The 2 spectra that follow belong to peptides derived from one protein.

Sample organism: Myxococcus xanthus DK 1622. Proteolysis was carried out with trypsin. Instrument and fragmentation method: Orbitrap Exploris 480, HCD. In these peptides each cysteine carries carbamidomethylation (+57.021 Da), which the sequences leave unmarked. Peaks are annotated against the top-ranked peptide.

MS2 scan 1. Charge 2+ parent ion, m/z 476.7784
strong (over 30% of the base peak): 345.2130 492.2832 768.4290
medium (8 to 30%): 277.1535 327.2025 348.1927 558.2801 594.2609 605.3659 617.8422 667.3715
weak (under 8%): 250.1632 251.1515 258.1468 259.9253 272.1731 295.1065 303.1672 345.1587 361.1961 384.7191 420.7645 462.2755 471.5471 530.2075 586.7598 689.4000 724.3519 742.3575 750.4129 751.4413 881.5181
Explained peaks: int(LY) 277.1535; y3-H2O 327.2025; y3 345.2130; b3 348.1927; y6++ 384.7191; y4 492.2832; y5 605.3659; y6-H2O 750.4129; y6 768.4290; y7 881.5181
Best candidate: ALYLFPTK
Confidence: 99%

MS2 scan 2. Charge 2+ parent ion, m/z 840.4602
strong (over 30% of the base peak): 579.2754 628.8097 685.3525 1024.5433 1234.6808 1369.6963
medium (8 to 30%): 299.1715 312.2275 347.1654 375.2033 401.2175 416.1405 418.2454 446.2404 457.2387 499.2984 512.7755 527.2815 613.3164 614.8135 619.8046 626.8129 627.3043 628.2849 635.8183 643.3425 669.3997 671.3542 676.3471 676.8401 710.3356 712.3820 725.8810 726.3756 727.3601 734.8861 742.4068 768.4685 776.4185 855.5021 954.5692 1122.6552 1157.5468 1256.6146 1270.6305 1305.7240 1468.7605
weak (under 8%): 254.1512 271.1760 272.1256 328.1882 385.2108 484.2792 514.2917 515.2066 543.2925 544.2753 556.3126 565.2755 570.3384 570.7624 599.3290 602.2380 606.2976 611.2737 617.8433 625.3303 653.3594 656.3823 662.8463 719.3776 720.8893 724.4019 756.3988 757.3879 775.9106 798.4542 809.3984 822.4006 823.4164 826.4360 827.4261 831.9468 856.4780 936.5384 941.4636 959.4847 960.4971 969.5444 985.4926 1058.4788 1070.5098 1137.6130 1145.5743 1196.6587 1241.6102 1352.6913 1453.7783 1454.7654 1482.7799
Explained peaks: b4 375.2033; a5 418.2454; b5 446.2404; y4 499.2984; y9++ 512.7755; b6 543.2925; y5 570.3384; y11++ 617.8433; y12++ 653.3594; b7 656.3823; y6 669.3997; y14++ 776.4185; y7 798.4542; p-NH3++ 831.9468; y9 1024.5433; y10 1137.6130; y11 1234.6808; y12 1305.7240
Best candidate: AGVFAPIPEEVAPQVR
Confidence: 99%

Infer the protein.
ATP-dependent helicase, DEAD/DEAH box family (MXAN_3833, Q1D5Q8).

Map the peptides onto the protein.
AGVFAPIPEEVAPQVR (25-40), ALYLFPTK (98-105).

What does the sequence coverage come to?
Sequence coverage: 24/779 residues, 3%.